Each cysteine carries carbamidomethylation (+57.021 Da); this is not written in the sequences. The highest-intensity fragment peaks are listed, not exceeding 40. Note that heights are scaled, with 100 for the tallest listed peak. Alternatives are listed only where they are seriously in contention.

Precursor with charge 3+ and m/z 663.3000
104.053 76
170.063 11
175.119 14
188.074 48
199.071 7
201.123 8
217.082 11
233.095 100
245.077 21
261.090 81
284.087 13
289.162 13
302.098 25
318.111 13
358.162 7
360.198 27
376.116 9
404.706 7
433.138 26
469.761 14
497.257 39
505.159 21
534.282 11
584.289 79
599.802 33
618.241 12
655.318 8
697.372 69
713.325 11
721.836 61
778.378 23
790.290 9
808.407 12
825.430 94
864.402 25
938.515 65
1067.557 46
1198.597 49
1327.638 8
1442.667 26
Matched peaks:
175.119 y1
289.162 y2
360.198 y3
497.257 y4
584.289 y5
697.372 y6
825.430 y7
938.515 y8
469.761 y8^2
1067.557 y9
534.282 y9^2
1198.597 y10
599.802 y10^2
1327.638 y11
1442.667 y12
721.836 y12^2
778.378 y13^2
864.402 y15^2
261.090 b2
318.111 b3
433.138 b4
790.290 b7
808.407 y7-NH3
404.706 y7-NH3^2
655.318 y11-H2O^2
713.325 y12-NH3^2
233.095 a2
201.123 int(LS)
217.082 int(N(deam)E-CO)
245.077 int(N(deam)E)
284.087 int(EGD-H2O)
302.098 int(EGD)
358.162 int(LN(deam)E)
376.116 int(N(deam)EM)
505.159 int(N(deam)EME)
104.053 imm. M
Leading candidate: MEGDLN(deam)EMEIQLSHANR
Reliability: 98%
Mods: deamidation on N6
Calculated monoisotopic mass: 1986.8775 Da
Measured neutral mass: 1986.878 Da
Stretches of unproven order: M1-E2

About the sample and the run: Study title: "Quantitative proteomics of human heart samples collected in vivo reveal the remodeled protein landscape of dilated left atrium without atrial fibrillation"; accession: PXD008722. Sampled organism(s): Homo sapiens. Sample conditions: material: right atrium biopsy; clinical group: mitral valve regurgitation; fraction: 4. Protease used: trypsin. The instrument in this experiment was Q Exactive; ions were fragmented by HCD.